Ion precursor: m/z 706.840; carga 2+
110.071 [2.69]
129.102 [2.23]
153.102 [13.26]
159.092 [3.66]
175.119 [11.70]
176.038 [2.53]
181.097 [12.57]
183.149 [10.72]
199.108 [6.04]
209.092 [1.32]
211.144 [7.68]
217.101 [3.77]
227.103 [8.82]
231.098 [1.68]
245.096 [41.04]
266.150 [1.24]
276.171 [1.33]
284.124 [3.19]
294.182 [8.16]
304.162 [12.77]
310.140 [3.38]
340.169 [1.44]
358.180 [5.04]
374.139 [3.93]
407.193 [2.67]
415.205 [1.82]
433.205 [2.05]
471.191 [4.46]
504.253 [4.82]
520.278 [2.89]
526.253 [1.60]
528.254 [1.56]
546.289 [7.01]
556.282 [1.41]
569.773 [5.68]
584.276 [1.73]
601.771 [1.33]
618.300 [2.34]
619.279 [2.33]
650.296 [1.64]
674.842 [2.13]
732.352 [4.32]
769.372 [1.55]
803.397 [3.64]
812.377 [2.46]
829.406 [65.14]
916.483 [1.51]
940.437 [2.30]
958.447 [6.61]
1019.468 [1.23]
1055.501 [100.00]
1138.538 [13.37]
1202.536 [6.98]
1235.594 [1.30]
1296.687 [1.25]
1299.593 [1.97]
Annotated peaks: 1055.501 y(9), 829.406 y(7), 245.096 PM(+15.99) internal, 1138.538 y(10)-CH4SO, 304.162 y(2), 175.119 y(1), 183.149 a(2), 227.103 PE internal, 294.182 b(3)-CH4SO, 211.144 b(2), 546.289 y(4), 1202.536 y(10), 958.447 y(8), 199.108 PE-CO internal, 569.773 y(10)-CH4SO 2+, 358.180 b(3), 471.191 PM(+15.99)PE internal, 732.352 y(6), 374.139 M(+15.99)PE internal, 217.101 PM(+15.99)-CO internal, 803.397 b(8)-CH4SO, 284.124 EPG internal, 520.278 b(5)-CH4SO, 812.377 y(7)-NH3, 618.300 y(11)-CH4SO 2+, 940.437 y(8)-H2O, 674.842 parent-CH4SO 2+, 433.205 y(3), 1299.593 y(11), 415.205 y(7) 2+, 584.276 b(5), 650.296 y(11) 2+, 526.253 PGELE internal, 528.254 y(9) 2+, 916.483 b(9)-CH4SO, 340.169 b(3)-H2O, 556.282 a(5), 601.771 y(10) 2+, 209.092 PE-H2O internal, 1235.594 y(11)-CH4SO
Assignment: LPM(+15.99)PEPGELEER
Confidence: 99%
Runners-up: none
Chemical formula: C60H97N15O22S
Calculated mass: 1411.6653 Da
Bonds covered: 10 of 11
Protein match: Formin-like protein 2 (FMNL2, Q96PY5)
Species: Homo sapiens
Observed mass: 1411.665 Da

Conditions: The sample was obtained from Homo sapiens. Sample conditions: clinical group: histologically normal; time: adult; material: frontal cortex; extract: SDS-PAGE gel protein fractionation; method: gel fractionation, LTQ Orbitrap Elite; fraction: 06. Digest: trypsin. MS/MS fragmentation: HCD.